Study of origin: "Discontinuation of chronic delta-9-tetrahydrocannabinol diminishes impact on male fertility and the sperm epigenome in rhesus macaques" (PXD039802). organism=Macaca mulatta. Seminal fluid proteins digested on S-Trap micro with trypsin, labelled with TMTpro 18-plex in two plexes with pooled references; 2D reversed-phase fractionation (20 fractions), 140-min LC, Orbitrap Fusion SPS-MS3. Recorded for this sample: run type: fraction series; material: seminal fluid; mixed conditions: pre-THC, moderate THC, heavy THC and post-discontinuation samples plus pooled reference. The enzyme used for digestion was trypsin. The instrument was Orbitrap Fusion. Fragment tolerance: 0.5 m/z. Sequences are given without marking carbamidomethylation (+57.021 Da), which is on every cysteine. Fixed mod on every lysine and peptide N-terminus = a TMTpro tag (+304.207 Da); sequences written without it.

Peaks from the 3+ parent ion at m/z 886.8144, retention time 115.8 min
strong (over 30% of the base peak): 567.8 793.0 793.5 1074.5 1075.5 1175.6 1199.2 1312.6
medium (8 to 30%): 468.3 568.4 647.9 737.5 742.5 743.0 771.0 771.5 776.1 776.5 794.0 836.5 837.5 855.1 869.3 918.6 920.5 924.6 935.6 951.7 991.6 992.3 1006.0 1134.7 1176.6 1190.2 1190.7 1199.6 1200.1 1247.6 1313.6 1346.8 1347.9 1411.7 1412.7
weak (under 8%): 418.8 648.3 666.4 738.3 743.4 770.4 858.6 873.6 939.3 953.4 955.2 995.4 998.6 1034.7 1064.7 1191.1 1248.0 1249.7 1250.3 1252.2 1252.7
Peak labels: 920.5 [y9]; 1074.5 [y11 +PG]; 1175.6 [y12 +T]; 1312.6 [y13 +H]; 1411.7 [y14 +V]; 666.4 [b3 +TFI]; 737.5 [b4 +A]; 836.5 [b5 +V]; 418.8 [b5^2]; 935.6 [b6 +V]; 1134.7 [b8 +QA]; 567.8 [b8^2]; 1247.6 [b9 +I]; 1346.8 [b10 +V]; 742.5 [b11^2 +H]; 793.0 [b12^2 +T]; 991.6 [b16^2]; 1199.2 [b21^2]; 647.9 [y13-H2O^2]; 1190.2 [b21-H2O^2]; 738.3 [b4 isotope]; 837.5 [b5 isotope]; 1075.5 [y11 isotope]; 1176.6 [y12 isotope]; 1313.6 [y13 isotope]; 1347.9 [b10 isotope]; 1412.7 [y14 isotope]
Peptide call: TFIAVVQAIVHTPGGWAAASDSR 99%
Theoretical neutral mass: 2657.4250 Da; Mass error: -1.4 ppm; Backbone bonds with an ion: 12 of 22; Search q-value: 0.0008; Protein match: Glutathione hydrolase (LOC700936, A0A5F7ZVA7); Position in protein: 534-556; Protein's organism: Macaca mulatta